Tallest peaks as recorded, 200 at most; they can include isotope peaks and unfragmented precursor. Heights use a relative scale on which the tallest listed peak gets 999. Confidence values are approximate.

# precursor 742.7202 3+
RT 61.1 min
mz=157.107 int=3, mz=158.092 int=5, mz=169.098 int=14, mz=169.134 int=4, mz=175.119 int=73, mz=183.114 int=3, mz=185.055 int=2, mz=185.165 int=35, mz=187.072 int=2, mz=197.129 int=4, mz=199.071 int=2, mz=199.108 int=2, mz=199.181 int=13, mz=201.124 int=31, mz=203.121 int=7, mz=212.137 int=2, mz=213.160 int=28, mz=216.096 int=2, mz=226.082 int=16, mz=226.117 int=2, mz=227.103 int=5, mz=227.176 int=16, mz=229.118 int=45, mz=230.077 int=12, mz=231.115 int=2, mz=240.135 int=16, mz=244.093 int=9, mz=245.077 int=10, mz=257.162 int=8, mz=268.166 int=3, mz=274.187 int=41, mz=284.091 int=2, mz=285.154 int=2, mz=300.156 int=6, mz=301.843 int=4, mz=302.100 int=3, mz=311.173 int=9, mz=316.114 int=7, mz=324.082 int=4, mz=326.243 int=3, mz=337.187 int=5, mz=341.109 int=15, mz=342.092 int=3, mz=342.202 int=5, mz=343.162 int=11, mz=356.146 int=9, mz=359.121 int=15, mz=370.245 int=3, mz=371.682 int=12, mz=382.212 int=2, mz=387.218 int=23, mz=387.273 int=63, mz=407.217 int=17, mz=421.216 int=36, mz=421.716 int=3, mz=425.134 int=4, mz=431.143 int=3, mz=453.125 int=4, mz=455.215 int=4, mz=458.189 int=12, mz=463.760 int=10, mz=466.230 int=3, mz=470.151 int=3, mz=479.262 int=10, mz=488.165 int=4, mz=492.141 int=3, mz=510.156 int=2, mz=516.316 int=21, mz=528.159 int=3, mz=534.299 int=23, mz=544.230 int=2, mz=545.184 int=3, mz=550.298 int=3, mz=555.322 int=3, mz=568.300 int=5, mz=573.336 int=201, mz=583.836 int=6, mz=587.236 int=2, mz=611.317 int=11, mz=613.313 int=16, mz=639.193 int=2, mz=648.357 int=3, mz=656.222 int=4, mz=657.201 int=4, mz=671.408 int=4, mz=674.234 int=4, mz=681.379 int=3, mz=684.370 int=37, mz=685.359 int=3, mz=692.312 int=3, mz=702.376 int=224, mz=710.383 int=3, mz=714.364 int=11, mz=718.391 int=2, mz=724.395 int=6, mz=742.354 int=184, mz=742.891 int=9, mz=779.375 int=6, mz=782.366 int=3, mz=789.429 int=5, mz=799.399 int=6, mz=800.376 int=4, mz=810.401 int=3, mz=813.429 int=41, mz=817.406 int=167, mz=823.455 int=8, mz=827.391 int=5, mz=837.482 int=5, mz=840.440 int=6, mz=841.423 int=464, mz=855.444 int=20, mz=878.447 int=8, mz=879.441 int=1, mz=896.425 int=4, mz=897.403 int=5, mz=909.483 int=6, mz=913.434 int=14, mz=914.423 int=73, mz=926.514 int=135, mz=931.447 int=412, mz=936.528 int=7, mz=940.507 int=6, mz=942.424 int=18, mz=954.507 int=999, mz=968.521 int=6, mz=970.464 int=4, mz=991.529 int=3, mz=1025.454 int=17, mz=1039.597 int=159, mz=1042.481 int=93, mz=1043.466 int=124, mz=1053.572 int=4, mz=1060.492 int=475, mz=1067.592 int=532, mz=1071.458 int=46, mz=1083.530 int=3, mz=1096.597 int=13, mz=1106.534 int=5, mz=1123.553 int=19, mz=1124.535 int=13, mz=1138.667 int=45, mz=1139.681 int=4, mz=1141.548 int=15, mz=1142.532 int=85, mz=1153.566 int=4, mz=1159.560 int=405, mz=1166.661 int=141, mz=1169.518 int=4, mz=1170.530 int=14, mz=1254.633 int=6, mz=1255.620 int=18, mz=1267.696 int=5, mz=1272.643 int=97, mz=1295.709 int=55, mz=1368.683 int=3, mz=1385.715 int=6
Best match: MVRPEEVLIVENDEGEIVR
ID confidence: firm
Molecular formula: C95H160N26O33S
Error: +1.2 ppm
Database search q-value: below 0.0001
Species: Sordaria macrospora
Order not fixed by the main ion series: M1-V2, P4-E5
Ions assigned: 157.107 y1-H2O; 158.092 y1-NH3; 175.119 y1; 185.165 internal-VL-CO; 187.072 internal-EG; 199.108 internal-PE-CO; 199.181 internal-LI-CO; 201.124 internal-EV-CO; 203.121 a2; 213.160 internal-VL; 216.096 internal-EN-CO; 226.082 internal-EN-H2O; 227.103 internal-PE; 227.176 internal-LI; 229.118 internal-EV; 230.077 internal-ND; 231.115 b2; 244.093 internal-EN; 245.077 internal-DE; 257.162 y2-NH3; 274.187 y2; 300.156 internal-GEI; 302.100 internal-DEG; 316.114 internal-EGE; 326.243 internal-VLI; 341.109 internal-END-H2O; 342.202 internal-EVL; 343.162 internal-VEN; 356.146 internal-PEE; 359.121 internal-END; 370.245 y3-NH3; 371.682 b6 2+; 387.218 b3; 387.273 y3; 421.216 b7 2+; 421.716 b7 2+ 13C; 431.143 internal-DEGE; 455.215 internal-PEEV; 458.189 internal-VEND; 466.230 y8 2+; 488.165 internal-ENDE; 516.316 y4; 534.299 b9 2+; 555.322 y5-H2O; 568.300 internal-PEEVL; 573.336 y5; 583.836 b10 2+; 613.313 b5; 648.357 b11 2+; 681.379 internal-PEEVLI; 684.370 y6-H2O; 685.359 y6-NH3; 702.376 y6; 799.399 y7-H2O; 800.376 y7-NH3; 813.429 a7; 817.406 y7; 841.423 b7; 913.434 y8-H2O; 914.423 y8-NH3; 926.514 a8; 931.447 y8; 954.507 b8; 1039.597 a9; 1042.481 y9-H2O; 1043.466 y9-NH3; 1060.492 y9; 1067.592 b9; 1138.667 a10; 1141.548 y10-H2O; 1142.532 y10-NH3; 1159.560 y10; 1166.661 b10; 1254.633 y11-H2O; 1255.620 y11-NH3; 1272.643 y11; 1295.709 b11

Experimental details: Sample organism: Sordaria macrospora. Recorded for this sample: strain: R19027 (wild type); genotype: wild type; genome: PRJNA391581; material: mycelium; time: 7 days; medium: BMM liquid medium; method: trypsin digestion, pH 8. For digestion, trypsin was used.